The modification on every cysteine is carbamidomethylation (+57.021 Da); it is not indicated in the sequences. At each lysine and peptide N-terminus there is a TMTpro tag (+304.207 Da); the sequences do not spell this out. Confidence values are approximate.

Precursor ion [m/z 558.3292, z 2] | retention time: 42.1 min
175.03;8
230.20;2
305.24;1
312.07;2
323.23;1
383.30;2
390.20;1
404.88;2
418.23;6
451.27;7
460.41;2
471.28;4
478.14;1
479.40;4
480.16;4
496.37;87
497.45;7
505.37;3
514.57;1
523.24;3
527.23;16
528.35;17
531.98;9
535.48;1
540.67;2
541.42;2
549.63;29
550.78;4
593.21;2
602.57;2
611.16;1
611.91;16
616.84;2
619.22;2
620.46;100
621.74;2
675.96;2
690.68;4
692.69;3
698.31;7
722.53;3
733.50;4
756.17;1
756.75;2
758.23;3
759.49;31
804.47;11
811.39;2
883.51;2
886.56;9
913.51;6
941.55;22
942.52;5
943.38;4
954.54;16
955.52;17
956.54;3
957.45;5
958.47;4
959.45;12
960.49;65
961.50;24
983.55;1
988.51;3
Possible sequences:
1. SVELAHR, likely
Measured neutral mass: 1114.644 Da
Peak assignments: y1+ = 175.03, y3+ = 383.30, y4-NH3+ = 479.40, y4+ = 496.37, y4+ iso1 = 497.45, p-H2O++ = 549.63, b3+ = 620.46, b4+ = 733.50, b5+ = 804.47, a6+ = 913.51, b6+ = 941.55, b6+ iso1 = 942.52

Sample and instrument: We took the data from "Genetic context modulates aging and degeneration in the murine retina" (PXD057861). Taxon: Mus musculus. Recorded for this sample: material: retina; mixed conditions: nine mouse strains at 4, 12 and 18 months, both sexes, plus pooled carrier channel. Protein digestion was performed with trypsin. Mass spectrometer: Orbitrap Eclipse. Fragmentation method: CID. Fragment m/z values are accurate only to about 0.5.